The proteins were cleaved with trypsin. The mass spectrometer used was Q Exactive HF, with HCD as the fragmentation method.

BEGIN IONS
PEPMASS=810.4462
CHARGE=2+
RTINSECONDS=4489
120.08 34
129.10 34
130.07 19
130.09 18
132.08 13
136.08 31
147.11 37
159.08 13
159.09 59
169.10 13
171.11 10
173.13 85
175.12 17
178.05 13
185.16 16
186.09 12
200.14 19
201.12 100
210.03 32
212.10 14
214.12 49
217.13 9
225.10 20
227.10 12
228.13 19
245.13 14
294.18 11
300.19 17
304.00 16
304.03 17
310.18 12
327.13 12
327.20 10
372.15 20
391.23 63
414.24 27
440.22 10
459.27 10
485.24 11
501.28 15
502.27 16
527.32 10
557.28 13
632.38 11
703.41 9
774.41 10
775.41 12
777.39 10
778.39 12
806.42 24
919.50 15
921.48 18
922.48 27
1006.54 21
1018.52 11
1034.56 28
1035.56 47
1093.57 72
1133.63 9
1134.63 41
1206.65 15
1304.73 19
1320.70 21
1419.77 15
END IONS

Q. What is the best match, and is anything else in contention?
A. TVVNISSLCALQPFK 0.99

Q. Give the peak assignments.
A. 120.08: F immonium; 129.10: y1-18; 130.09: y1-17; 147.11: y1; 173.13: a2; 200.14: int NI-28; 201.12: b2; 214.12: int VN; 217.13: int PF-28; 228.13: int NI; 245.13: int PF; 294.18: y2; 300.19: b3; 327.20: int VNI; 391.23: y3; 414.24: b4; 501.28: y4-18; 502.27: y4-17; 527.32: b5; 632.38: y5; 703.41: y6; 806.42: y7; 919.50: y8; 1006.54: y9; 1093.57: y10; 1206.65: y11; 1320.70: y12; 1419.77: y13